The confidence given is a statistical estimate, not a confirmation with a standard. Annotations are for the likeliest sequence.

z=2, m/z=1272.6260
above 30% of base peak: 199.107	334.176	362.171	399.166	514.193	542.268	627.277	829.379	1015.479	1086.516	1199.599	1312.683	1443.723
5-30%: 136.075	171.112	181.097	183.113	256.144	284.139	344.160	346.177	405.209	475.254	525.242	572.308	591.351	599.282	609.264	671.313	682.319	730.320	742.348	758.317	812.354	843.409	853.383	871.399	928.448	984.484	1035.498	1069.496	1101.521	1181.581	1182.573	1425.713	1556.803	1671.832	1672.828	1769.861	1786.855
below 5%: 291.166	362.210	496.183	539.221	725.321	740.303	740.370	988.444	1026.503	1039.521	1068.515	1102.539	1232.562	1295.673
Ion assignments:
m/z 291.166: y3
m/z 405.209: y4
m/z 542.268: y5
m/z 671.313: y6
m/z 742.348: y7
m/z 829.379: y8
m/z 928.448: y9
m/z 1015.479: y10
m/z 1086.516: y11
m/z 1199.599: y12
m/z 1312.683: y13
m/z 1443.723: y14
m/z 1556.803: y15
m/z 1671.832: y16
m/z 1786.855: y17
m/z 1035.498: y19++
m/z 199.107: b2
m/z 362.171: b3
m/z 475.254: b4
m/z 572.308: b5
m/z 988.444: b8
m/z 1101.521: b9
m/z 1232.562: b10
m/z 525.242: y5-NH3
m/z 725.321: y7-NH3
m/z 812.354: y8-NH3
m/z 1068.515: y11-H2O
m/z 1069.496: y11-NH3
m/z 1181.581: y12-H2O
m/z 1182.573: y12-NH3
m/z 1425.713: y14-H2O
m/z 1026.503: y19-H2O++
m/z 181.097: b2-H2O
m/z 344.160: b3-H2O
m/z 740.370: b6-H2O
m/z 171.112: a2
m/z 334.176: a3
m/z 256.144: int(PW-CO)
m/z 284.139: int(PW)
m/z 399.166: int(PWD)
m/z 514.193: int(PWDD)
m/z 627.277: int(PWDDI)
m/z 758.317: int(PWDDIM)
m/z 136.075: Y immonium
m/z 1672.828: y16 iso1
Peptide: (+42.01)-VGYLPWDDIMLLASVSAEHNGSK (0.85) / none of these (0.15)
PTMs: acetylation on the N-terminus; Mass error: +0.3 ppm; Matched intensity: 86%; Cleavages seen: 19 of 22; Observed mass: 2543.237 Da; Order not shown by the fragments: V1-G2, G21-K23

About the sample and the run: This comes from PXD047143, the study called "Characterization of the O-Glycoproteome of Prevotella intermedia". Species of origin: Prevotella intermedia ATCC 25611 = DSM 20706. Sample conditions: strain: ATCC 25611. Proteins were subjected to digestion with trypsin. MS used: Orbitrap Fusion Lumos.